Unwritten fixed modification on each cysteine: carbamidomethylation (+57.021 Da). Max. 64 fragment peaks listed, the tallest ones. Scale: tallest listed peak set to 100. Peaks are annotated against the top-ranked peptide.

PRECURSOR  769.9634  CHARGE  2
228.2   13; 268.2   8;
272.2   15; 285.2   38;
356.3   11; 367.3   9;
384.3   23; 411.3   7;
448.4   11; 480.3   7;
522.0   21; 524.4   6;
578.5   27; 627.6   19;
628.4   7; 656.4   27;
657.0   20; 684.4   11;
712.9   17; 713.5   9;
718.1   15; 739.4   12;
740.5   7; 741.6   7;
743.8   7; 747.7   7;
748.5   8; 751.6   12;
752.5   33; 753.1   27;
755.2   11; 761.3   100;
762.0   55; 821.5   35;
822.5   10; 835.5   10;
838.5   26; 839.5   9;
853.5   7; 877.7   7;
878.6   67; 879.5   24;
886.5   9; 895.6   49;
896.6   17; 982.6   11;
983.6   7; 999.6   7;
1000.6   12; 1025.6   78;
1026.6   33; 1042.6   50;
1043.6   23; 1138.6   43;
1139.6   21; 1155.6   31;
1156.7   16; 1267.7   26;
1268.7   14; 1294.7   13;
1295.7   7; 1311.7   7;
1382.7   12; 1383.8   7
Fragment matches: 272.2 [y2 +PR], 741.6 [y6], 838.5 [y7 +P], 895.6 [y8 +G], 448.4 [y8^2+], 1042.6 [y9 +F], 522.0 [y9^2+], 1155.6 [y10 +I], 578.5 [y10^2+], 1311.7 [y12 +GV], 656.4 [y12^2+], 712.9 [y13^2+ +L], 228.2 [b2 +NL], 285.2 [b3 +G], 384.3 [b4 +V], 1267.7 [b12], 411.3 [y3-NH3], 524.4 [y4-NH3], 821.5 [y7-NH3], 878.6 [y8-NH3], 1025.6 [y9-NH3], 1294.7 [y12-NH3], 268.2 [b3-NH3], 367.3 [b4-NH3], 480.3 [b5-NH3], 684.4 [b7-NH3], 356.3 [a4], 761.3 [prec-H2O^2+], 822.5 [y7-NH3 13C], 839.5 [y7 13C], 879.5 [y8-NH3 13C], 896.6 [y8 13C], 1026.6 [y9-NH3 13C], 1043.6 [y9 13C], 1156.7 [y10 13C], 1268.7 [b12 13C], 1295.7 [y12-NH3 13C]
Top hit: NLGVIFGPSLIRPR, probability 99%
Modified residues: none
Chemical formula: C71H119N21O17
Share of listed intensity explained: 69%
Observed mass: 1537.912 Da
Order taken from the database: S9-R12, P13-R14

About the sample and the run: Conditions of this sample: run type: standard; material: synthetic tryptic peptide pool. Instrument: Orbitrap Fusion ETD; fragmentation: CID. Low-resolution MS/MS; allow 0.5 m/z on fragment masses. The sample consists of synthetic peptides.